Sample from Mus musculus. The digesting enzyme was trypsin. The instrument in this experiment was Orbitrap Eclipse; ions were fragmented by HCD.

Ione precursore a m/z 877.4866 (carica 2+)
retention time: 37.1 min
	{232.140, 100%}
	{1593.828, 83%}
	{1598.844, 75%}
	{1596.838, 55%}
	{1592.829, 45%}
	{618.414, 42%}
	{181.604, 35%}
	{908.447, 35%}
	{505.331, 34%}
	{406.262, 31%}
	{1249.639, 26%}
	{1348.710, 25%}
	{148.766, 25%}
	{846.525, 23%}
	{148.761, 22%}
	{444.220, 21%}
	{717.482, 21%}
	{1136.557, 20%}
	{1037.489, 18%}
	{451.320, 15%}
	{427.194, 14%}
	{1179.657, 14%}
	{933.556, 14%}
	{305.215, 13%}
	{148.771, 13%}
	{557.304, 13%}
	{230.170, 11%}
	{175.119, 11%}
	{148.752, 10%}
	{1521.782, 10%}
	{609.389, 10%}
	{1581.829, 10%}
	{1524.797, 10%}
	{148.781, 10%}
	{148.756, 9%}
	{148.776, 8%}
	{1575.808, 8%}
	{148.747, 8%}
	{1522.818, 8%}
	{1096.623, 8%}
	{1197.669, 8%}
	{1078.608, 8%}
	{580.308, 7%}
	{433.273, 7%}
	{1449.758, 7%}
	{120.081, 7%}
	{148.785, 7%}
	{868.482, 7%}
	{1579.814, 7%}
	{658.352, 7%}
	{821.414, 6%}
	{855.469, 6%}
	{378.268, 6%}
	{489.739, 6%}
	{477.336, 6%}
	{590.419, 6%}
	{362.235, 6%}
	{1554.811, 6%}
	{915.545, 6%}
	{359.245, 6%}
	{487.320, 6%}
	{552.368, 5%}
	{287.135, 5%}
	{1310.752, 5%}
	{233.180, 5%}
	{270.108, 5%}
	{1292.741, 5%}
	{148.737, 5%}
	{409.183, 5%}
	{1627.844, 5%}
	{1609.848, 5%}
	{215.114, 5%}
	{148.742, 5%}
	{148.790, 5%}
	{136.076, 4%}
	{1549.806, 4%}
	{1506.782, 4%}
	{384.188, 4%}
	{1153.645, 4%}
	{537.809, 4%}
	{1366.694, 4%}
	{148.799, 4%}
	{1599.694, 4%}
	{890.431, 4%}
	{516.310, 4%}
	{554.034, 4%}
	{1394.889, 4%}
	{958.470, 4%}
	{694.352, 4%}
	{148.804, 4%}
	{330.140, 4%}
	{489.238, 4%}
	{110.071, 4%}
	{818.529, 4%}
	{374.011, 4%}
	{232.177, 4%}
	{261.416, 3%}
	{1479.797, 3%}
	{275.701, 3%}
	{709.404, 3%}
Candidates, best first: {"[TMTpro]-TVLVESYTLPDGR": 0.99}
Modifications: a TMTpro tag on the N-terminus; Chemical formula: C72[13C]7H129N17[15N]2O25; Monoisotopic mass: 1752.9583 Da; Intensity explained: 47%; From protein: Actin-related protein 2 (Actr2, P61161); Residues: 238-250; Residues the ladder does not order: P10-D11
Explained peaks:
136.076: immonium Y
175.119: y1
215.114: y2-17
232.140: y2
270.108: int. PDG
305.215: cleaved tag
330.140: y3-17
378.268: a1
406.262: b1
427.194: y4-17
444.220: y4
477.336: a2
487.320: b2-18
505.331: b2
557.304: y5
590.419: a3
618.414: b3
658.352: y6
717.482: b4
818.529: a5
821.414: y7
846.525: b5
868.482: precursor-18^2+
890.431: y8-18
908.447: y8
915.545: b6-18
933.556: b6
1037.489: y9
1078.608: b7-18
1096.623: b7
1136.557: y10
1179.657: b8-18
1197.669: b8
1249.639: y11
1292.741: b9-18
1310.752: b9
1348.710: y12
1522.818: b11